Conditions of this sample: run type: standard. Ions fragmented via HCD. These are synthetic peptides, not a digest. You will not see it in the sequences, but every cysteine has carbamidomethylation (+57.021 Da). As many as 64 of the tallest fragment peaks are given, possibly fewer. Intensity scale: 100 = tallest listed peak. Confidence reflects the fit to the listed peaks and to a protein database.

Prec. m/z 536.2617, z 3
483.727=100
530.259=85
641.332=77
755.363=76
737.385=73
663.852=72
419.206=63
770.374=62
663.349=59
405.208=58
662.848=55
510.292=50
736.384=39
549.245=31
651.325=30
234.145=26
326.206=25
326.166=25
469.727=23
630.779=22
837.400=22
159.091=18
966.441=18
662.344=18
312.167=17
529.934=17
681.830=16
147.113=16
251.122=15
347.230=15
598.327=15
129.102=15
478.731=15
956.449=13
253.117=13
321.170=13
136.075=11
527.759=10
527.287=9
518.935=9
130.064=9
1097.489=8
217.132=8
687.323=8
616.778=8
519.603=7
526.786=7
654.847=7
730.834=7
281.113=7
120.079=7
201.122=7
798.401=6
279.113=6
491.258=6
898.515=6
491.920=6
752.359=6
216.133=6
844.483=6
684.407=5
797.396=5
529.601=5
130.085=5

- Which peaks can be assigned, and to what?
  immonium F = 120.079, y1-H2O = 129.102, y1-NH3 = 130.085, immonium Y = 136.075, y1 = 147.113, immonium W = 159.091, int. LS = 201.122, y2-H2O = 216.133, a2 = 217.132, y2 = 234.145, y5-H2O^2+ = 312.167, y5^2+ = 321.170, b5^2+ = 326.166, y3 = 347.230, b6^2+ = 419.206, y7-H2O^2+ = 469.727, y7^2+ = 478.731, b7^2+ = 483.727, y4 = 510.292, prec-H2O^3+ = 530.259, b8^2+ = 549.245, b9^2+ = 630.779, y5 = 641.332, b5 = 651.325, y10^2+ = 681.830, b10^2+ = 687.323, b11^2+ = 730.834, y6-H2O = 752.359, y11^2+ = 755.363, y6 = 770.374, b6 = 837.400, y7 = 956.449, b7 = 966.441, b8 = 1097.489

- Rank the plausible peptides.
  PFRSYWEMYLSK
ID confidence: firm, 99%
Other contenders: none